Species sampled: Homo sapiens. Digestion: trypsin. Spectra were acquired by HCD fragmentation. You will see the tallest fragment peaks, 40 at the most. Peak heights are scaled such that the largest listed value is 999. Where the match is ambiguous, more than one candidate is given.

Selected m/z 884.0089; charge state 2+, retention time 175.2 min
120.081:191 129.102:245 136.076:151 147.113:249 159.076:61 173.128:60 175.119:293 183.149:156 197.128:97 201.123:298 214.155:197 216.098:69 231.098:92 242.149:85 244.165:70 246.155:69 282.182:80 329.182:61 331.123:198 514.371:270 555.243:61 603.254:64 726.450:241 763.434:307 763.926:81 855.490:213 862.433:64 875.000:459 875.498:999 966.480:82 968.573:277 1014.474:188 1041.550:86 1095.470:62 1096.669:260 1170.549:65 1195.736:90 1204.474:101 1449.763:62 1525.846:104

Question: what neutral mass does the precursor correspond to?
1766.003 Da, the result of (m/z minus 1.00728) times 2.

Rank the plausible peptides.
1. QISQDVKLEPDILLR | 99%

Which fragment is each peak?
173.13: int. IS-CO; 175.12: y1; 201.12: int. IS; 214.16: a2; 216.10: int. SQ; 242.15: b2; 329.18: b3; 331.12: int. SQD; 514.37: y4; 555.24: b5-NH3; 726.45: y6; 763.43: y13²⁺; 855.49: y7; 875.00: precursor-H2O²⁺; 875.50: precursor-NH3²⁺; 968.57: y8; 1041.55: b9; 1096.67: y9; 1195.74: y10; 1525.85: y13

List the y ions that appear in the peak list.
y1, y4, y6, y7, y8, y9, y10 and y13.

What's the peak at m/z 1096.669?
The annotation at m/z 1096.669 is y9, which stands for the last 9 residues (KLEPDILLR), charge 1+.

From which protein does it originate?
AMP deaminase 2 (AMPD2, Q01433), residues 112 to 126.